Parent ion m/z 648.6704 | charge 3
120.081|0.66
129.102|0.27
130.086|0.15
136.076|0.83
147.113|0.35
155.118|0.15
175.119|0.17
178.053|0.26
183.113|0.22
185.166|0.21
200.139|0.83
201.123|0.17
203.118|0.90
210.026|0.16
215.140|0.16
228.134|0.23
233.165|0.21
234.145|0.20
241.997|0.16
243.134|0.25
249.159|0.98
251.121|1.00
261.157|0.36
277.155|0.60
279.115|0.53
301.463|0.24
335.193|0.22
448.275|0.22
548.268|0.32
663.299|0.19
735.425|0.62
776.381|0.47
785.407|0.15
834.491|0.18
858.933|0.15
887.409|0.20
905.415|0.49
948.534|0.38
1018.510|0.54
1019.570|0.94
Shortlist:
- NIFWTDSHLDRIEVAK 0.60
- anything else 0.40
Precursor neutral mass: 1942.989 Da
What each peak is: immonium F at 120.081 | y1-H2O+ at 129.102 | y1-NH3+ at 130.086 | y1+ at 147.113 | a2+ at 200.139 | y2-NH3+ at 201.123 | b2+ at 228.134 | y13++ at 785.407 | y14++ at 858.933
Likely also present: FMIELDGTENK [z=2] - y2+ at 261.157 | b2+ at 279.115 | y5+ at 548.268 | y6+ at 663.299 | y7+ at 776.381 | y8+ at 905.415 | y9+ at 1018.510

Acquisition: In terms of species, the sample is from Sus scrofa domesticus. Proteins were proteolysed with trypsin. Acquired on Q Exactive HF with HCD.